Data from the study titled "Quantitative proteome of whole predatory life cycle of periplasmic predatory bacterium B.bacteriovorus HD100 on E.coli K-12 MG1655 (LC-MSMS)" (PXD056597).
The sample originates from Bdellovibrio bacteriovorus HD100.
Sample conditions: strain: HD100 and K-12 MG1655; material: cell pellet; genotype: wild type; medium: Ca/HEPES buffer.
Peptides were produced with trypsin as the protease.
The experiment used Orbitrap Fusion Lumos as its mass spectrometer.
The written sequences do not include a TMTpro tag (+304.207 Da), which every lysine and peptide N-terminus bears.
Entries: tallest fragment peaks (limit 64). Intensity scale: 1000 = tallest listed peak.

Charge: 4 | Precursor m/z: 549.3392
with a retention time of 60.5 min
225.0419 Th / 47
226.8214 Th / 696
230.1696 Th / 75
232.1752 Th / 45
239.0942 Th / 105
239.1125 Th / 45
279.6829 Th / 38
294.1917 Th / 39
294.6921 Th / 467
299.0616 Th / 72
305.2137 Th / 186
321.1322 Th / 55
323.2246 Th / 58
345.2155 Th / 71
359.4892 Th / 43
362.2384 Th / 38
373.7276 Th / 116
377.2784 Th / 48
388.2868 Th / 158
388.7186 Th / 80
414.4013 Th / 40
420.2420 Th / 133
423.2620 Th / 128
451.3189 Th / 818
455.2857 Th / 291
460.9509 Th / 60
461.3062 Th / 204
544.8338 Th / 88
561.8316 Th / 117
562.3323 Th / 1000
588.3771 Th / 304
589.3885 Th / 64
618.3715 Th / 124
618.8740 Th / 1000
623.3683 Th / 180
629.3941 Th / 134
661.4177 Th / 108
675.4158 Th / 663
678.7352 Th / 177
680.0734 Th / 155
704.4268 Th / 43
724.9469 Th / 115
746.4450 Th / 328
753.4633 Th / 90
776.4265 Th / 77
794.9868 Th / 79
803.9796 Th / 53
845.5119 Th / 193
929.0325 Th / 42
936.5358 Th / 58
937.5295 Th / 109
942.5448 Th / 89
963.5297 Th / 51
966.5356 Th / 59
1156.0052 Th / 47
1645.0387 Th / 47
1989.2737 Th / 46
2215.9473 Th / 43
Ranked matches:
  DGKVDLIVGTHK: likely
  DGKVDIIVGTHK: unlikely
Neutral mass: 2193.328 Da
Interpreted peaks for the leading candidate:
451.3189: y1
588.3771: y2
294.6921: y2 2+
345.2155: y3 2+
746.4450: y4
373.7276: y4 2+
845.5119: y5
423.2620: y5 2+
420.2420: b1
455.2857: b3 2+
562.3323: b5 2+
618.8740: b6 2+
675.4158: b7 2+
724.9469: b8 2+
753.4633: b9 2+
803.9796: b10 2+
794.9868: b10-H2O 2+
544.8338: parent-H2O 4+
239.1125: int TH
704.4268: int GKVD
305.2137: whole tag